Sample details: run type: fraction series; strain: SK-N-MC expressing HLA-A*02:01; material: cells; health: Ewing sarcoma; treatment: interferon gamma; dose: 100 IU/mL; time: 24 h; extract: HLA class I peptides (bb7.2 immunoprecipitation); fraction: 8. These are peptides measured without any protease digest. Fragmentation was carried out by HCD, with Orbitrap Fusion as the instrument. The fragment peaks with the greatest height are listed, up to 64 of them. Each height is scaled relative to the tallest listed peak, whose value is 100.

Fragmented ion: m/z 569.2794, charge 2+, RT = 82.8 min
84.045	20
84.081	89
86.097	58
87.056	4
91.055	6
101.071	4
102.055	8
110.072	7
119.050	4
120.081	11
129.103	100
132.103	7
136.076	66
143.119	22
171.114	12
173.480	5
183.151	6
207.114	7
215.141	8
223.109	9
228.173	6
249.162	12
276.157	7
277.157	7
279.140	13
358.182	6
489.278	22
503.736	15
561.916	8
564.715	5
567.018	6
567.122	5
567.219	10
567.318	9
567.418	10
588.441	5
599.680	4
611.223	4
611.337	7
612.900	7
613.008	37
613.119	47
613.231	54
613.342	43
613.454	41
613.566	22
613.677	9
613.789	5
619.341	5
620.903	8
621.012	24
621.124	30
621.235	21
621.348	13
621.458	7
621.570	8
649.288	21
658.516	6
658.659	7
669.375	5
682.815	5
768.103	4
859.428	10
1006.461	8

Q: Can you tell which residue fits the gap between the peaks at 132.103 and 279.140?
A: The distance between the peaks is 147.037, which fits the residue mass of methionine (M) with oxidation, 147.035.

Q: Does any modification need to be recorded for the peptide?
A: Affirmative: oxidation on M8.

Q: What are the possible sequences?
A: YLENEPLM[Oxidation]L
Certainty: almost certain, 99%

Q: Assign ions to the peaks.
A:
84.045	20 [immonium E-H2O]
84.081	89 [unknown]
86.097	58 [immonium L/I]
87.056	4 [immonium N]
91.055	6 [unknown]
101.071	4 [unknown]
102.055	8 [immonium E]
110.072	7 [unknown]
119.050	4 [unknown]
120.081	11 [unknown]
129.103	100 [unknown]
132.103	7 [y1]
136.076	66 [immonium Y]
143.119	22 [unknown]
171.114	12 [unknown]
173.480	5 [unknown]
183.151	6 [unknown]
207.114	7 [unknown]
215.141	8 [y2-CH4SO]
223.109	9 [unknown]
228.173	6 [unknown]
249.162	12 [a2]
276.157	7 [unknown]
277.157	7 [b2]
279.140	13 [y2]
358.182	6 [internal-PLM[Oxidation]]
489.278	22 [y4]
503.736	15 [unknown]
561.916	8 [unknown]
564.715	5 [unknown]
567.018	6 [unknown]
567.122	5 [unknown]
567.219	10 [unknown]
567.318	9 [unknown]
567.418	10 [unknown]
588.441	5 [unknown]
599.680	4 [unknown]
611.223	4 [unknown]
611.337	7 [unknown]
612.900	7 [unknown]
613.008	37 [unknown]
613.119	47 [unknown]
613.231	54 [unknown]
613.342	43 [unknown]
613.454	41 [unknown]
613.566	22 [unknown]
613.677	9 [unknown]
613.789	5 [unknown]
619.341	5 [unknown]
620.903	8 [unknown]
621.012	24 [unknown]
621.124	30 [unknown]
621.235	21 [unknown]
621.348	13 [unknown]
621.458	7 [unknown]
621.570	8 [unknown]
649.288	21 [b5]
658.516	6 [unknown]
658.659	7 [unknown]
669.375	5 [unknown]
682.815	5 [unknown]
768.103	4 [unknown]
859.428	10 [b7]
1006.461	8 [b8]

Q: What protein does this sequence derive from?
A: Nuclear factor of activated T-cells, cytoplasmic 1 (NFATC1, O95644), residues 466 to 474.